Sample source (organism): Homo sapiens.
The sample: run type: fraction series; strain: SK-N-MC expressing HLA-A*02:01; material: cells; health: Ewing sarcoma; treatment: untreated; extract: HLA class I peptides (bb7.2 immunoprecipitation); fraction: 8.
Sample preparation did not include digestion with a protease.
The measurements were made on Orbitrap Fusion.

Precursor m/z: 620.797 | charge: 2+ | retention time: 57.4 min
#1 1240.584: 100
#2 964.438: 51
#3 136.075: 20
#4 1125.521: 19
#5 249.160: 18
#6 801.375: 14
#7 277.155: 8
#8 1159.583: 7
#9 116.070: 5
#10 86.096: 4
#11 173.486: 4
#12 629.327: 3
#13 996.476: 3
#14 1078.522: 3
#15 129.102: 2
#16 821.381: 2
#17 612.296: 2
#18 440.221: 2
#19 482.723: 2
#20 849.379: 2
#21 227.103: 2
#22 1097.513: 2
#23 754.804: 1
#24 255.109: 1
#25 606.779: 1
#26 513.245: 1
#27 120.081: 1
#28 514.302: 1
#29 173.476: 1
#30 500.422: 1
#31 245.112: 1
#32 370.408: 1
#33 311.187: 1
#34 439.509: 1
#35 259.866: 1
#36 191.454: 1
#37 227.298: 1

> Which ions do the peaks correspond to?
1240.584 precursor, 964.438 y8, 136.075 imm. Y, 1125.521 b9, 249.160 a2, 801.375 y7, 277.155 b2, 116.070 y1, 86.096 imm. L/I, 629.327 y5, 996.476 b8, 612.296 y5-NH3, 440.221 b3, 482.723 y8++, 227.103 y2-H2O, 514.302 y4, 245.112 y2

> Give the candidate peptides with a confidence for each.
YLYGDDRIEP
Conf.: 0.99

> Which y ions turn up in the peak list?
y1, y2, y4, y5, y7 and y8.